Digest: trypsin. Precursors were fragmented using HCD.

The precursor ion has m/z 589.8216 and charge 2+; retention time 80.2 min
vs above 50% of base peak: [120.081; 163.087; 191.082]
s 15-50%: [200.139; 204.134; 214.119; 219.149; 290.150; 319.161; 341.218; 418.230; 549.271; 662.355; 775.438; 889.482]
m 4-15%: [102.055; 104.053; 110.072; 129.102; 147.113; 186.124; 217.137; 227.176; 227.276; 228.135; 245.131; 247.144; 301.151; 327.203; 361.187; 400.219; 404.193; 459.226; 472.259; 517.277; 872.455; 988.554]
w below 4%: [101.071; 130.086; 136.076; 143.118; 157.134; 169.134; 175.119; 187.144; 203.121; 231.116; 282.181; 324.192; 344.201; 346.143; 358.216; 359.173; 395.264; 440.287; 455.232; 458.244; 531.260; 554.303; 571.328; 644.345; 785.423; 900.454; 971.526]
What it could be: {"(carb)-FVNILMVDGK": 0.90}
Modified residues: carbamylation on the N-terminus
Elemental formula: C53H87N13O15S
Theoretical neutral mass: 1177.6165 Da
Error: +10.3 ppm
Intensity explained: 85%
Backbone bonds with an ion: 9 of 9
Precursor neutral mass: 1177.629 Da
Order not shown by the fragments: none
Fragment annotation: 147.11 = y1+, 204.13 = y2+, 319.16 = y3+, 418.23 = y4+, 549.27 = y5+, 662.36 = y6+, 775.44 = y7+, 889.48 = y8+, 988.55 = y9+, 191.08 = b1+, 290.15 = b2+, 404.19 = b3+, 517.28 = b4+, 129.10 = y1-H2O+, 130.09 = y1-NH3+, 186.12 = y2-H2O+, 301.15 = y3-H2O+, 400.22 = y4-H2O+, 531.26 = y5-H2O+, 644.35 = y6-H2O+, 872.46 = y8-NH3+, 971.53 = y9-NH3+, 163.09 = a1+, 200.14 = internal NI-CO, 203.12 = internal MV-CO, 214.12 = internal VN, 217.14 = internal LM-CO, 227.18 = internal IL, 228.14 = internal NI, 231.12 = internal MV, 245.13 = internal LM, 327.20 = internal VNI, 341.22 = internal NIL, 344.20 = internal LMV, 346.14 = internal MVD, 358.22 = internal ILM, 440.29 = internal VNIL, 459.23 = internal LMVD, 472.26 = internal NILM, 104.05 = imm. M, 120.08 = imm. F